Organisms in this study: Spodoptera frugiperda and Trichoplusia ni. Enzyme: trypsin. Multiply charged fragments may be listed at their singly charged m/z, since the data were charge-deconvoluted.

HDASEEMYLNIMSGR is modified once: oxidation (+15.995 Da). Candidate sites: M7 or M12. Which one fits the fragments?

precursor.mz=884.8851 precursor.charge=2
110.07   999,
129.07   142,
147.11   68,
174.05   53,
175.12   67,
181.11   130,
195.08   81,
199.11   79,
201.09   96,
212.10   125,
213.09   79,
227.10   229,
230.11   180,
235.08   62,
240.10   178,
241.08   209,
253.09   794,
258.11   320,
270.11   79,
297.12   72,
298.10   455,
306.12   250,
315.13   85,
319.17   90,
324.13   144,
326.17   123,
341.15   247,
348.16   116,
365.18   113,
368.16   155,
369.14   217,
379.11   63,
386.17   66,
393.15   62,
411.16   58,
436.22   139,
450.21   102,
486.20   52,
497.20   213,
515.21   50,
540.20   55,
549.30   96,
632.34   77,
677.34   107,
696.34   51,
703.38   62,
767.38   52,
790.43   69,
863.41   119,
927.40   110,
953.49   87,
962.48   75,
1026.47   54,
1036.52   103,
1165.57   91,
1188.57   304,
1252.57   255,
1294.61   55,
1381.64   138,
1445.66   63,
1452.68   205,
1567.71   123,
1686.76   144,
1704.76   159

So it is M7: HDASEEM(ox)YLNIMSGR. The assignment to M7 agrees with y4 at 450.21, y6 at 677.34 and y8 at 953.49, while the assignment to M12 does not.

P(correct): 0.99
Annotation: 175.12 y1, 319.17 y3, 450.21 y4, 677.34 y6, 790.43 y7, 953.49 y8, 253.09 b2, 324.13 b3, 411.16 b4, 540.20 b5, 1036.52 y9-CH4SO, 1165.57 y10-CH4SO, 1294.61 y11-CH4SO, 1381.64 y12-CH4SO, 1452.68 y13-CH4SO, 1567.71 y14-CH4SO, 235.08 b2-H2O, 306.12 b3-H2O, 393.15 b4-H2O, 110.07 H immonium